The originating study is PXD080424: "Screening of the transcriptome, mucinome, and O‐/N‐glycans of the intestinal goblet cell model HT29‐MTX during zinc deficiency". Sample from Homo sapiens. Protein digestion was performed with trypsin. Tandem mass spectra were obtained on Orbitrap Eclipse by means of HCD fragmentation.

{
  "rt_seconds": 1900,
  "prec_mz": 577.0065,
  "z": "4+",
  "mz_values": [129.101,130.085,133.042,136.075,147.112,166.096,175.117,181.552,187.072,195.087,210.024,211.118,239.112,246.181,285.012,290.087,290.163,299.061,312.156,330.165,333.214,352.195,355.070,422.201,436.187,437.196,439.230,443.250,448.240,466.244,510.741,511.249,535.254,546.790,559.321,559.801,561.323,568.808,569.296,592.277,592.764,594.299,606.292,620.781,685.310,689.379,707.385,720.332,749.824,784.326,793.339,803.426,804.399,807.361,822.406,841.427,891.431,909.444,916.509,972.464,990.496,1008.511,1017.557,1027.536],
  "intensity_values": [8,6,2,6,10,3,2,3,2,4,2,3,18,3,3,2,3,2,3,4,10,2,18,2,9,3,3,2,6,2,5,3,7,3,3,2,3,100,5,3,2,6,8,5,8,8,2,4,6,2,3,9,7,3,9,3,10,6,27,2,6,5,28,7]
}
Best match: KYRNPSNC(cam)YGEESNAVC(cam)EK
Probability: 99%
Theoretical neutral mass: 2303.9899 Da
Mass error: +3.0 ppm
Matched intensity: 21%
Protein match: Alpha-2-macroglobulin (A2M, Q7SIH1)
Organism: Bos taurus
Precursor neutral mass: 2303.997 Da
Fragment ions: 129.101 is y1-H2O+, 130.085 is y1-NH3+, 133.042 is immonium C(cam), 136.075 is immonium Y, 147.112 is y1+, 422.201 is b7-NH3++, 436.187 is y3+, 510.741 is b8++, 535.254 is y4+, 592.277 is b9++, 606.292 is y5+, 620.781 is b10++, 685.310 is b11++, 720.332 is y6+, 749.824 is b12++, 784.326 is b13-H2O++, 793.339 is b13++, 807.361 is y7+
Likely interfering peptide: HTLNQIDSVK [z=2] - 239.112 is b2+, 246.181 is y2+, 333.214 is y3+, 448.240 is y4+, 466.244 is b4+, 561.323 is y5+, 594.299 is b5+, 689.379 is y6+, 707.385 is b6+, 803.426 is y7+, 822.406 is b7+, 909.444 is b8+, 916.509 is y8+, 1008.511 is b9+, 1017.557 is y9+